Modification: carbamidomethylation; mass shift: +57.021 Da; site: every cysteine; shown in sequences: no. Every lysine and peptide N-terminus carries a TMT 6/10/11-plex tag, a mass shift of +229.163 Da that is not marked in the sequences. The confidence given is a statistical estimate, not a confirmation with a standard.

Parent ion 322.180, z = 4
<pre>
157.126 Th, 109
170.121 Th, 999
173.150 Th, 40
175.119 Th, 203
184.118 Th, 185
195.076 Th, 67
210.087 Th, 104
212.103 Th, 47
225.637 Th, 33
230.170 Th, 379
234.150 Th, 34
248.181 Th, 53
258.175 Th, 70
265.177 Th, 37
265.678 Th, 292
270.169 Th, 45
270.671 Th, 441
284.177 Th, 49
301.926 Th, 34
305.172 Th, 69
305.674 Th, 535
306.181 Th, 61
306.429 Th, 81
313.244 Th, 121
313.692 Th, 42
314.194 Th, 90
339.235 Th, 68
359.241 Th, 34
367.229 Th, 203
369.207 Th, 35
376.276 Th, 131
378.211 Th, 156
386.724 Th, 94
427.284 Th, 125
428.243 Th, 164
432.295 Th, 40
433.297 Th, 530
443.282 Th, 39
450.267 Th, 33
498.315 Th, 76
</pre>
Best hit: HM[Oxidation]QEALRR (almost certain, 98%)
PTMs: oxidation on M2; Elemental formula: C50[13C]4H93N18[15N]O15S; Theoretical neutral mass: 1284.6924 Da; Intensity explained: 29%; Measured neutral mass: 1284.691 Da; Order taken from the database: Q3-E4, A5-R7
Annotated peaks: {"whole tag": 230.17, "y1": 175.12, "b1": 367.23, "b1++": 184.12, "y6-NH3++": 378.21, "y6++": 386.72, "y2-NH3": 314.19, "parent-CH4SO++++ isotope": 306.43, "y4-NH3": 498.32, "y4++": 258.18, "a1": 339.24, "parent-CH4SO++++": 306.18, "y5-H2O++": 313.69, "b2-CH4SO": 450.27}

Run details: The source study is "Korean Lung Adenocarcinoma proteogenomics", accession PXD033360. Species of origin: Homo sapiens. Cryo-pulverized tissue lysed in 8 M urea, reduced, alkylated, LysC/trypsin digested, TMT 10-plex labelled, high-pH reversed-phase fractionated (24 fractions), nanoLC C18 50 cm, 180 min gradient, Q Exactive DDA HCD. Experimental condition: material: lung tissue; clinical group: never-smoker lung adenocarcinoma without EGFR or ALK alteration; extract: tryptic peptides, high-pH reversed-phase fraction, global proteome; fraction: 14. The proteins underwent trypsin digestion. For these measurements the instrument was Q Exactive and fragmentation was done by HCD.